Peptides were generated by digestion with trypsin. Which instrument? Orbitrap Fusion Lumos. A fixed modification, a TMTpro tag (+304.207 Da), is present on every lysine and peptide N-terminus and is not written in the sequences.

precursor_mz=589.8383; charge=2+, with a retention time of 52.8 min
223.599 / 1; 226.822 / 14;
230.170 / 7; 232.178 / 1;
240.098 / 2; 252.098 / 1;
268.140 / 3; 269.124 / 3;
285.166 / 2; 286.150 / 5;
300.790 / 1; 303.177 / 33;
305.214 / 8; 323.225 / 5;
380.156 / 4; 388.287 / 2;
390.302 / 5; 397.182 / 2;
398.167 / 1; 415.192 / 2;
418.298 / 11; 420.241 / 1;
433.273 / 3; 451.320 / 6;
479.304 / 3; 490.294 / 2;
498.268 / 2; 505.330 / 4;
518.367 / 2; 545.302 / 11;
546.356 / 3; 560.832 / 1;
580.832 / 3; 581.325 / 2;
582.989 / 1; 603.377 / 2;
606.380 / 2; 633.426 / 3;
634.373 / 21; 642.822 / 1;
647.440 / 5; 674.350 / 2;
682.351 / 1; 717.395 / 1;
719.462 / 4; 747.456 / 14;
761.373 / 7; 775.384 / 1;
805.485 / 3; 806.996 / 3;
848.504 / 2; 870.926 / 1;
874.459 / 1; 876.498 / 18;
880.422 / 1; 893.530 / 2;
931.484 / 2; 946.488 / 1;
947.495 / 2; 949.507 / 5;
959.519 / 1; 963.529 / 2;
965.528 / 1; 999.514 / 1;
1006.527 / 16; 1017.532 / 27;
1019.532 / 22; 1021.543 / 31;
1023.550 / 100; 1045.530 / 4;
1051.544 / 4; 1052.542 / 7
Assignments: 285.166 y2-H2O | 286.150 y2-NH3 | 303.177 y2 | 305.214 intact tag | 390.302 a1 | 415.192 y3-NH3 | 418.298 b1 | 505.330 b2 | 545.302 y4 | 580.832 parent-H2O++ | 581.325 parent-NH3++ | 606.380 a3 | 634.373 b3 | 674.350 y5 | 719.462 a4 | 747.456 b4 | 761.373 y6 | 848.504 a5 | 876.498 b5
Rank 1: LSELEQR [good, 95%]
PTMs: only the fixed ones | Molecular formula: C44[13C]7H88N12[15N]2O17 | Precursor error: -0.6 ppm | Share of listed intensity explained: 32% | Bond coverage: 5 of 6 | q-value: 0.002 | Neutral mass: 1177.662 Da | Order taken from the database: Q6-R7